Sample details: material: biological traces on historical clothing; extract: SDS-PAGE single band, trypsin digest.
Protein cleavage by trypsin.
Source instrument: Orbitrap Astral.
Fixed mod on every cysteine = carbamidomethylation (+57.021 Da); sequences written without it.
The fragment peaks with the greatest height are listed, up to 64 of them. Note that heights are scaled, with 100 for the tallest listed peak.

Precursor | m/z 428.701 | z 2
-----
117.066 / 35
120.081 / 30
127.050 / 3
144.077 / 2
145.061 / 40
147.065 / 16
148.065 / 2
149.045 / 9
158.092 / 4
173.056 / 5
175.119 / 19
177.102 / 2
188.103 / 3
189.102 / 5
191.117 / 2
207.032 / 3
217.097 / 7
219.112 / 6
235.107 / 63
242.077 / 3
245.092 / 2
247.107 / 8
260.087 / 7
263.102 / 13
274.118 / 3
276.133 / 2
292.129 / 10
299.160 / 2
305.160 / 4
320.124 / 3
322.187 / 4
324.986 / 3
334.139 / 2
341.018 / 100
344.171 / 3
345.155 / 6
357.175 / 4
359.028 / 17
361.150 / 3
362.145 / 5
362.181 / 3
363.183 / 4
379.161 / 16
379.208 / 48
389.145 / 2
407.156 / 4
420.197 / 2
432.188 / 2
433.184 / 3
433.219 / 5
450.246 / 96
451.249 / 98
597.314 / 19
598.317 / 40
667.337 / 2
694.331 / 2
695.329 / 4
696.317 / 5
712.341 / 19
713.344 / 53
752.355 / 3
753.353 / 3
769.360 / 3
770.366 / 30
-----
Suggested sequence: SGN[Deamidated]FAGFR
Posterior probability: 99%
Other candidates: none found
Mods: deamidation on N3 | Matched intensity: 40% | Neutral mass: 855.387 Da
Peak assignments:
* 450.246 = y4
* 379.208 = y3
* 145.061 = b2
* 117.066 = a2
* 120.081 = F immonium
* 175.119 = y1
* 597.314 = y5
* 712.341 = y6
* 379.161 = a4
* 260.087 = b3
* 433.219 = y4-NH3
* 322.187 = y2
* 407.156 = b4
* 305.160 = y2-NH3
* 158.092 = y1-NH3
* 362.181 = y3-NH3
* 242.077 = b3-H2O
* 769.360 = y7
* 320.124 = GN[Deamidated]F internal
* 127.050 = b2-H2O
* 389.145 = b4-H2O
* 299.160 = y5²⁺
* 276.133 = FAG internal
* 334.139 = N[Deamidated]FA internal